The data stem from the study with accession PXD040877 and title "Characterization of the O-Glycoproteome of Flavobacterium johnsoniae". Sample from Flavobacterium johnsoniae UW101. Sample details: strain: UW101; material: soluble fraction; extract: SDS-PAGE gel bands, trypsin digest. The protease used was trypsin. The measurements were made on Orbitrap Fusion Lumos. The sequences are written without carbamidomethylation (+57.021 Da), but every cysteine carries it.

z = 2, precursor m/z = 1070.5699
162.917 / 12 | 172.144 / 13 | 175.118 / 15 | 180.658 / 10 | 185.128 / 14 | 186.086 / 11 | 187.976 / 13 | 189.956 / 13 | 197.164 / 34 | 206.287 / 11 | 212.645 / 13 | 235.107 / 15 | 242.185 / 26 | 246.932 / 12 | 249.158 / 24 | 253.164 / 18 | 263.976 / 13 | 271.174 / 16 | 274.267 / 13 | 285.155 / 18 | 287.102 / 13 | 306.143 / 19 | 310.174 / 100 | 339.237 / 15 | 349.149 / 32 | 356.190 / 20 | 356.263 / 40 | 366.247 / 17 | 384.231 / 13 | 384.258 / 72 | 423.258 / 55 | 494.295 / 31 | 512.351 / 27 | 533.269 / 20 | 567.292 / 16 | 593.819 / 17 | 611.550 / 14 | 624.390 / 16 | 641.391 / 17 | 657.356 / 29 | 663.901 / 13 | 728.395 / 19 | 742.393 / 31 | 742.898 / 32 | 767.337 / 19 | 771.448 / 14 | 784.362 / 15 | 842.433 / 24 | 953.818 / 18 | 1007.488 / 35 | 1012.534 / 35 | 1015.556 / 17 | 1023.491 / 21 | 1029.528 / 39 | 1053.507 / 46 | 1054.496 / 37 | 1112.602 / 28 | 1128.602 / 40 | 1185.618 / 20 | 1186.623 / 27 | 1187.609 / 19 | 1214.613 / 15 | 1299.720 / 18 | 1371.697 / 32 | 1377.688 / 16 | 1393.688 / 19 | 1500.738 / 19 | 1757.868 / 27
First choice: KAALKEEMQVGINAYALYK
ID confidence: near certain
Elemental formula: C97H158N24O28S
Bonds covered: 13 of 18
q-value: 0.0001
Protein: 4Fe-4S ferredoxin, iron-sulfur binding domain protein (Fjoh_1635, A5FJF2)
Labelled peaks:
ion	m/z
a2	172.144
b3-H2O	253.164
b3	271.174
internal QVG	285.155
internal AYA	306.143
y2	310.174
internal NAY	349.149
internal GINA	356.190
a4	356.263
b4-H2O	366.247
b4	384.258
y3	423.258
y4	494.295
b5	512.351
b6	641.391
y5	657.356
y6	728.395
b14++	742.393
b14++ 13C	742.898
y7	842.433
y9	1012.534
b9	1029.528
b10	1128.602
b11	1185.618
b11 13C	1186.623